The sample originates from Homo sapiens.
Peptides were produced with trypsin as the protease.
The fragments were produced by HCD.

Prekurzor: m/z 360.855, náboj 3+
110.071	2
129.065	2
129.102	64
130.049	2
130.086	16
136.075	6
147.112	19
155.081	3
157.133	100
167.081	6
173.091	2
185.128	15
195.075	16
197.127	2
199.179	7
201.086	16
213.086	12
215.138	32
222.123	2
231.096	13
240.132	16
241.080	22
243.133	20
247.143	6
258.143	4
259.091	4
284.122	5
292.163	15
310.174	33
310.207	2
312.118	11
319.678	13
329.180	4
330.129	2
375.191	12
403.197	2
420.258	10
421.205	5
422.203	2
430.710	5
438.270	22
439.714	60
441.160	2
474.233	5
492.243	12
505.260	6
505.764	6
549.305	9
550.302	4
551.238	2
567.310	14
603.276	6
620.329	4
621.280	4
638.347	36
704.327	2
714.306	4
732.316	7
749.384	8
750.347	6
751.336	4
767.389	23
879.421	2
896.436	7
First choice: ALEEAEKYK - secure
Modifications: none
Calculated mass: 1079.5499 Da
Matched intensity: 84%
Observed mass: 1079.543 Da
Peak annotations:
129.102: y1-H2O
130.086: y1-NH3
136.075: Imm-Y
147.112: y1
157.133: a2
173.091: EA-CO internal
185.128: b2
201.086: EA internal
215.138: LE-CO internal
231.096: EE-CO internal
240.132: EK-H2O internal
241.080: EE-H2O internal
243.133: LE internal
258.143: EK internal
259.091: EE internal
292.163: y2-H2O
310.174: y2
312.118: EEA-H2O internal
319.678: y5++
329.180: AEK internal
330.129: EEA internal
375.191: y6-H2O++
403.197: EKY-H2O internal
420.258: y3-H2O
421.205: EKY internal
438.270: y3
439.714: y7-H2O++
492.243: AEKY internal
505.260: y8++
505.764: y8++ M+1
549.305: y4-H2O
567.310: y4
638.347: y5
749.384: y6-H2O
767.389: y6
896.436: y7